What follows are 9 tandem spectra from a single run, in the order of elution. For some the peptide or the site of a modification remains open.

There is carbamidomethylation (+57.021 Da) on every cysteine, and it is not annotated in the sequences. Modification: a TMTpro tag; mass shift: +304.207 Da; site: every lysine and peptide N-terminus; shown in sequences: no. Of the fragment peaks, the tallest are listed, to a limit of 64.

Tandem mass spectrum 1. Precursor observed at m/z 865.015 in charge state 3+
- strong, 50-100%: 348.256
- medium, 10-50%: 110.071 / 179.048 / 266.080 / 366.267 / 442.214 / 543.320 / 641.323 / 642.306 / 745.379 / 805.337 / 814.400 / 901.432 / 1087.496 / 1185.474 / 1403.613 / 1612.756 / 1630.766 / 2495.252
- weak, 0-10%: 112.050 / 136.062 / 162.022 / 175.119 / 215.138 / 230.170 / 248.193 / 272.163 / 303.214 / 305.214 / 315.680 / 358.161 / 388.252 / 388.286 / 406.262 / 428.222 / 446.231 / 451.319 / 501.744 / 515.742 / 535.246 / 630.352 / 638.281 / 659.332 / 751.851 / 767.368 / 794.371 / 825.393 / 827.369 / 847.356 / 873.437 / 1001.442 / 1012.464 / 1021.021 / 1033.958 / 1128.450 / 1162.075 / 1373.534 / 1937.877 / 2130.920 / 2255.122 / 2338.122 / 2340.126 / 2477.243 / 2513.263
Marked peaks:
179.048	y(1) +C
266.080	y(2) +S
406.262	b(1) +T
543.320	b(2) +H
272.163	b(2)^2+
630.352	b(3) +S
315.680	b(3)^2+
745.379	b(4) +D
1128.450	b(7) +S(+79.97)SE
1185.474	b(8) +G
1373.534	b(10) +MG
814.400	b(5)-H3PO4
901.432	b(6)-H3PO4
515.742	b(7)-H3PO4^2+
1087.496	b(8)-H3PO4
638.281	b(10)-H3PO4^2+
1403.613	b(11)-H3PO4
751.851	b(12)-H3PO4^2+
1001.442	b(16)-H3PO4^2+
2130.920	b(17)-H3PO4
110.071	Imm-H
305.214	cleaved tag
Proposed peptide: THSDS(+79.97)SEGMGQVNHTM(+15.99)EVSC
Confidence in the match: 0.75
Competing matches: THSDSS(+79.97)EGMGQVNHTM(+15.99)EVSC [0.20]
The fragments leave the site open.

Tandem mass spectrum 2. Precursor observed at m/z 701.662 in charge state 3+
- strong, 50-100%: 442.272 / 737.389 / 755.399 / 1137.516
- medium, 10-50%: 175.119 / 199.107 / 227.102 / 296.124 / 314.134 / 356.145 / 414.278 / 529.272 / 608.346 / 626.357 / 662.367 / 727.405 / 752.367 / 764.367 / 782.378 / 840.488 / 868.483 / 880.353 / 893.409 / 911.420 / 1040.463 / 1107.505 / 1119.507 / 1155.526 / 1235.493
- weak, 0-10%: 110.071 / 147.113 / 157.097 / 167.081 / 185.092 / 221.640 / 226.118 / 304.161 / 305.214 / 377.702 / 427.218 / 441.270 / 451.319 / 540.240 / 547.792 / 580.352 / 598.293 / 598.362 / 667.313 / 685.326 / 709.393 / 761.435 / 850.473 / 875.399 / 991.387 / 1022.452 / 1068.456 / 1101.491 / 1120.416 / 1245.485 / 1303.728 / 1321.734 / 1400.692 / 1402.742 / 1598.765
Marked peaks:
175.119	y(1) +R
304.161	y(2) +E
529.272	y(4) +PQ
880.353	y(7) +PSS(+79.97)
1235.493	y(10) +PEE
442.272	b(1) +H
221.640	b(1)^2+
626.357	b(3) +PS
755.399	b(4) +E
868.483	b(5) +L
547.792	b(7)^2+ +PE
598.293	y(5)-H3PO4
685.326	y(6)-H3PO4
782.378	y(7)-H3PO4
911.420	y(8)-H3PO4
991.387	y(8)-H2O
1040.463	y(9)-H3PO4
1137.516	y(10)-H3PO4
608.346	b(3)-H2O
737.389	b(4)-H2O
850.473	b(5)-H2O
414.278	a(1)
598.362	a(3)
727.405	a(4)
840.488	a(5)
157.097	internal-PS-CO
167.081	internal-PS-H2O
185.092	internal-PS
199.107	internal-PE-CO
226.118	internal-PQ
227.102	internal-PE
296.124	internal-PSE-H2O
314.134	internal-PSE
356.145	internal-PEE
427.218	internal-PSEL
110.071	Imm-H
305.214	cleaved tag
Proposed peptide: HPSELPEEPSS(+79.97)PQER
Confidence in the match: 0.95
Monoisotopic mass: 2101.9642 Da

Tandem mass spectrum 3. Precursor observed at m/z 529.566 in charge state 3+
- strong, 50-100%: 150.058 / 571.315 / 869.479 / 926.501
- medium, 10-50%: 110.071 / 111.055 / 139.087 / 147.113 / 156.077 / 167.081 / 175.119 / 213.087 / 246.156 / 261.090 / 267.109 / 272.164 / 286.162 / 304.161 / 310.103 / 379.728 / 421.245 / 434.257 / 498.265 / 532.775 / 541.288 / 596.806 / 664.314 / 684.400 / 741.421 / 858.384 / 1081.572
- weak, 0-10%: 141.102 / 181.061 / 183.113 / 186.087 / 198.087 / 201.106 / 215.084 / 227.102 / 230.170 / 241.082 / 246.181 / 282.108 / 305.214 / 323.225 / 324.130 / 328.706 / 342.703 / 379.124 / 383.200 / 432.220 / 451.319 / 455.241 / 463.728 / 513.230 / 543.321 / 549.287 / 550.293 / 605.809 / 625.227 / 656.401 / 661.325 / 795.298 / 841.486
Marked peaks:
150.058	y(1) +M
434.257	b(1) +E
571.315	b(2) +H
286.162	b(2)^2+
684.400	b(3) +L
342.703	b(3)^2+
741.421	b(4) +G
869.479	b(5) +Q
926.501	b(6) +G
261.090	y(2)-H2O
455.241	b(6)-NH3^2+
498.265	b(7)-H3PO4^2+
605.809	b(9)-H3PO4^2+
543.321	a(2)
656.401	a(3)
841.486	a(5)
186.087	internal-GQ
110.071	Imm-H
305.214	cleaved tag
Proposed peptide: EHLGQGS(+79.97)SQEM
Confidence in the match: 0.85
Competing matches: EHLGQGSS(+79.97)QEM [0.10]
The fragments leave the site open.
Monoisotopic mass: 1585.6768 Da

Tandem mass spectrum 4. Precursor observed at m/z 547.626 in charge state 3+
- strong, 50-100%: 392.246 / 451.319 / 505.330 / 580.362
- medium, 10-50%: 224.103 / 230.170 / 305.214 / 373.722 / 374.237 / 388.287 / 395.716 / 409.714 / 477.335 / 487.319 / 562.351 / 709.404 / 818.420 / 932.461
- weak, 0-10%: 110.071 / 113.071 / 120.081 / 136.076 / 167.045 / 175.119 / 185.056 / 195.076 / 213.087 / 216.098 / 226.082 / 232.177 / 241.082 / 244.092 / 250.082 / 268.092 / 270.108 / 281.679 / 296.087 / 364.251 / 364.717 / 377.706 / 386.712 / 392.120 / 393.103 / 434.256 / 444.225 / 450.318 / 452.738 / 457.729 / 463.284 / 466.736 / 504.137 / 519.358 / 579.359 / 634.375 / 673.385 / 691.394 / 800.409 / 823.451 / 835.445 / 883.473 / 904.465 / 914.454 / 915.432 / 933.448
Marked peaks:
451.319	y(1) +K
580.362	y(2) +E
709.404	y(3) +E
823.451	y(4) +N
392.246	b(1) +S
505.330	b(2) +L
634.375	b(3) +E
818.420	b(5) +S(-18.01)D
932.461	b(6) +N
562.351	y(2)-H2O
281.679	y(2)-H2O^2+
691.394	y(3)-H2O
487.319	b(2)-H2O
800.409	b(5)-H2O
914.454	b(6)-H2O
915.432	b(6)-NH3
364.251	a(1)
477.335	a(2)
904.465	a(6)
167.045	internal-S(-18.01)D-H2O
185.056	internal-S(-18.01)D
216.098	internal-NE-CO
226.082	internal-NE-H2O
244.092	internal-NE
305.214	cleaved tag
Proposed peptide: SLES(-18.01)DNEEK
Confidence in the match: 0.80
Competing matches: SLESD(-18.01)NEEK [0.10]
The fragments leave the site open.

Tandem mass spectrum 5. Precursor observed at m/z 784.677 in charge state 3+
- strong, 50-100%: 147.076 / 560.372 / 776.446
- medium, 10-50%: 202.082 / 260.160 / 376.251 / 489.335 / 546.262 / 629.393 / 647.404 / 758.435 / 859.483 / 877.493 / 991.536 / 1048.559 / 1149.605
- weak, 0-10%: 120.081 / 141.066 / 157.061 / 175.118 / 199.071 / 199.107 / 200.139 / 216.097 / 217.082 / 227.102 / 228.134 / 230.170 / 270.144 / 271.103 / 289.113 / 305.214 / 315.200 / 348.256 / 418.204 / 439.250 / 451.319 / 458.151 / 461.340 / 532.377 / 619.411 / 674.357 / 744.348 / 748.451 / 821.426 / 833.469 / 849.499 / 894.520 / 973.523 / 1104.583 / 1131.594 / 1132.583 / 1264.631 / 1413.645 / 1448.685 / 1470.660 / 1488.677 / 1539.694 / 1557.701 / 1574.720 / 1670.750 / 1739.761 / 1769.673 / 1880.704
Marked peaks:
147.076	y(1) +Q
260.160	y(2) +I
376.251	b(1) +A
489.335	b(2) +L
560.372	b(3) +A
647.404	b(4) +S
776.446	b(5) +E
877.493	b(6) +T
991.536	b(7) +N
1048.559	b(8) +G
1149.605	b(9) +T
1264.631	b(10) +D
629.393	b(4)-H2O
758.435	b(5)-H2O
859.483	b(6)-H2O
973.523	b(7)-H2O
1131.594	b(9)-H2O
1132.583	b(9)-NH3
1448.685	b(12)-H3PO4
348.256	a(1)
461.340	a(2)
532.377	a(3)
619.411	a(4)
748.451	a(5)
849.499	a(6)
199.071	internal-SE-H2O
200.139	internal-NI-CO
202.082	internal-SN
216.097	internal-TN
217.082	internal-SE
228.134	internal-NI
271.103	internal-SNS-H2O
289.113	internal-SNS
305.214	cleaved tag
Proposed peptide: ALASETNGTDS(+79.97)N(+0.98)GSNSSNIQ
Confidence in the match: 0.80
Competing matches: ALASETNGTDS(+79.97)NGSN(+0.98)SSNIQ [0.05]

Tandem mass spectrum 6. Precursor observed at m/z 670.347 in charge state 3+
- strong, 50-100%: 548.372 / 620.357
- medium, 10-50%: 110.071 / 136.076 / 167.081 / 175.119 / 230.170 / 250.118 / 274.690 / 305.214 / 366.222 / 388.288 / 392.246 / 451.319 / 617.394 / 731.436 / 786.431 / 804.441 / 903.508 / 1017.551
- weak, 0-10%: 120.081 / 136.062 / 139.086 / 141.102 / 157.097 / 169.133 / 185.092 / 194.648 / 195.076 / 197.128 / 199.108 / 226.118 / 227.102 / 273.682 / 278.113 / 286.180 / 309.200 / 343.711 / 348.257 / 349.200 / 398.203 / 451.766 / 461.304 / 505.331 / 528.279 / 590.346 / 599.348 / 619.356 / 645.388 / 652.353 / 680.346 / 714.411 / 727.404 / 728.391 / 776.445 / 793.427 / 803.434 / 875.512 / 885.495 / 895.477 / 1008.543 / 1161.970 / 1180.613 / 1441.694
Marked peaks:
451.319	y(1) +K
548.372	y(2) +P
274.690	y(2)^2+
392.246	b(1) +S
505.331	b(2) +L
620.357	b(3) +D
804.441	b(5) +PS
903.508	b(6) +V
1017.551	b(7) +N
1180.613	b(8) +Y
617.394	y(3)-H3PO4
309.200	y(3)-H3PO4^2+
731.436	y(4)-H3PO4
366.222	y(4)-H3PO4^2+
1008.543	y(6)-H3PO4
786.431	b(5)-H2O
885.495	b(6)-H2O
776.445	a(5)
875.512	a(6)
157.097	internal-PS-CO
167.081	internal-PS-H2O
185.092	internal-PS
250.118	internal-NY-CO
278.113	internal-NY
398.203	internal-PSVN
136.076	Imm-Y
305.214	cleaved tag
Proposed peptide: SLDPSVNYNS(+79.97)PK
Confidence in the match: 0.99
Monoisotopic mass: 2008.0164 Da

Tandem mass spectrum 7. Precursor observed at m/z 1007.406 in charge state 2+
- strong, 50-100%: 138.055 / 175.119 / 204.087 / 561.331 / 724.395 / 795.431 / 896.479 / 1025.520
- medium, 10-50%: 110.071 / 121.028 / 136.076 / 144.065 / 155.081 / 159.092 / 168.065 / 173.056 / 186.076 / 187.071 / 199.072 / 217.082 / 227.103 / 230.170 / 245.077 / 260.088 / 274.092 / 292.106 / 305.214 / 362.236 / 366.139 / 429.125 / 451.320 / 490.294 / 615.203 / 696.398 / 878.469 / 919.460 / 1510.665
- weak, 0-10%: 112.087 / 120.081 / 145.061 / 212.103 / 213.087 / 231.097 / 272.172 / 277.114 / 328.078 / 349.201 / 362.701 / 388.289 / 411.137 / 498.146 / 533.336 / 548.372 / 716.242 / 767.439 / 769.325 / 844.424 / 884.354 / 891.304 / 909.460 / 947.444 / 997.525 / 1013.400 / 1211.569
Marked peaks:
277.114	y(3) +SGN
362.236	b(1) +G
490.294	b(2) +Q
561.331	b(3) +A
724.395	b(4) +Y
795.431	b(5) +A
896.479	b(6) +T
1025.520	b(7) +E
173.056	y(2)-NH3
260.088	y(3)-NH3
891.304	y(8)-H3PO4
878.469	b(6)-H2O
1510.665	b(11)-H3PO4
533.336	a(3)
696.398	a(4)
767.439	a(5)
997.525	a(7)
145.061	internal-SG
199.072	internal-ES-H2O
213.087	internal-TE-H2O
217.082	internal-ES
231.097	internal-TE
245.077	internal-DE
136.076	Imm-Y
159.092	Imm-W
305.214	cleaved tag
Proposed peptide: GQAYATEWS(+79.97)DDESGN
Confidence in the match: 0.95
Monoisotopic mass: 2012.7962 Da

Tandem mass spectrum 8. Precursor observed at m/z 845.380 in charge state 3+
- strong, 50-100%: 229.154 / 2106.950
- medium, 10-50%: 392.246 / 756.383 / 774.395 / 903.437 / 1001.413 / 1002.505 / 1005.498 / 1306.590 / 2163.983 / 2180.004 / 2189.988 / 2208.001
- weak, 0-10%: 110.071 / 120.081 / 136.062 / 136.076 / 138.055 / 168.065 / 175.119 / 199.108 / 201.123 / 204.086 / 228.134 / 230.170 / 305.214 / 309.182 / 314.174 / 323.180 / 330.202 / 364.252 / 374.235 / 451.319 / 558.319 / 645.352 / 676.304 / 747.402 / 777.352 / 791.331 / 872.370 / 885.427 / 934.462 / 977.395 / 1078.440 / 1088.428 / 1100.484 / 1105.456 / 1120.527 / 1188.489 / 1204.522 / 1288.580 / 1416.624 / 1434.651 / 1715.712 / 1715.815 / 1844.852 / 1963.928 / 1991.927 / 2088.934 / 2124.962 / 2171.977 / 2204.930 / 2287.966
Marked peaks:
229.154	y(2) +PL
330.202	y(3) +T
934.462	y(8)
1005.498	y(9) +A
1120.527	y(10) +N(+0.98)
1306.590	y(12) +GE
1434.651	y(13) +Q
392.246	b(1) +S
872.370	b(5)
1001.413	b(6) +E
1100.484	b(7) +V
2204.930	b(17)
1288.580	y(12)-H2O
558.319	b(3)-H3PO4
645.352	b(4)-H3PO4
774.395	b(5)-H3PO4
903.437	b(6)-H3PO4
1002.505	b(7)-H3PO4
1715.815	b(14)-H3PO4
1844.852	b(15)-H3PO4
1991.927	b(16)-H3PO4
2106.950	b(17)-H3PO4
2208.001	b(18)-H3PO4
2287.966	b(18)-H2O
364.252	a(1)
199.108	internal-TP
228.134	internal-VQ
120.081	Imm-F
305.214	cleaved tag
Proposed peptide: SPS(+79.97)SEEVQGEN(+0.98)AGREFDTPL
Confidence in the match: 0.90
Monoisotopic mass: 2533.1182 Da

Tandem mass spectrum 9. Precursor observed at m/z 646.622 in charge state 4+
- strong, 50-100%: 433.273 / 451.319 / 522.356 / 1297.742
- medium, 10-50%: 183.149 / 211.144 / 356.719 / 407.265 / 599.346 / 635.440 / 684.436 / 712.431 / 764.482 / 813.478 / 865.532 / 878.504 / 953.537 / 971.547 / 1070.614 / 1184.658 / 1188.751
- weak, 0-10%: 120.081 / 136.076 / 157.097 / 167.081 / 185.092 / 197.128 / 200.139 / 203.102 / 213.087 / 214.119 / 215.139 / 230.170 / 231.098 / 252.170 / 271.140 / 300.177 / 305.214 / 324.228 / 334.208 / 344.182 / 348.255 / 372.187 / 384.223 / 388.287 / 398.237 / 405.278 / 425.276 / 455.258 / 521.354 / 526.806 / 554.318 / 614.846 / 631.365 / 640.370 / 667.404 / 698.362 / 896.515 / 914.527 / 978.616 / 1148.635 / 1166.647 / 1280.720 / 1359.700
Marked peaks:
451.319	y(1) +K
522.356	y(2) +A
635.440	y(3) +L
764.482	y(4) +E
865.532	y(5) +T
978.616	y(6) +I
1188.751	y(8) +PI
433.273	b(1) +Q
599.346	b(3)-H3PO4
712.431	b(4)-H3PO4
813.478	b(5)-H3PO4
914.527	b(6)-H3PO4
971.547	b(7)-H3PO4
1070.614	b(8)-H3PO4
1184.658	b(9)-H3PO4
1297.742	b(10)-H3PO4
405.278	a(1)
157.097	internal-GV
183.149	internal-IP-CO
185.092	internal-TT-H2O
197.128	internal-IT-H2O
203.102	internal-TT
211.144	internal-IP
213.087	internal-TE-H2O
214.119	internal-VN
215.139	internal-IT
231.098	internal-TE
271.140	internal-GVN
324.228	internal-IPI
344.182	internal-ITE
372.187	internal-TGVN
384.223	internal-GVNI
425.276	internal-PIIT
554.318	internal-PIITE
667.404	internal-PIITEL
305.214	cleaved tag
Proposed peptide: QPS(+79.97)ITTGVNIPIITELAK
Confidence in the match: 0.99
Monoisotopic mass: 2582.4582 Da

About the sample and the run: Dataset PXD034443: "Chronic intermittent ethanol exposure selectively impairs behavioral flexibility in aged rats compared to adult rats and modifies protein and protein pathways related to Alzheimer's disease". The origin of the sample is Rattus norvegicus. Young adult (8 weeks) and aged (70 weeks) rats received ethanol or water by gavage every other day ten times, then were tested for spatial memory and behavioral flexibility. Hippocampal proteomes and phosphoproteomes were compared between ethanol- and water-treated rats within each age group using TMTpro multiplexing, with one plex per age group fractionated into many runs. Recorded for this sample: material: hippocampus; time: young adult (8 weeks old at start); extract: phosphopeptide enrichment; tmt mix: ethanol gavage and water gavage rats; fraction: 3. Protein digestion was performed with trypsin. Spectra from Q Exactive HF.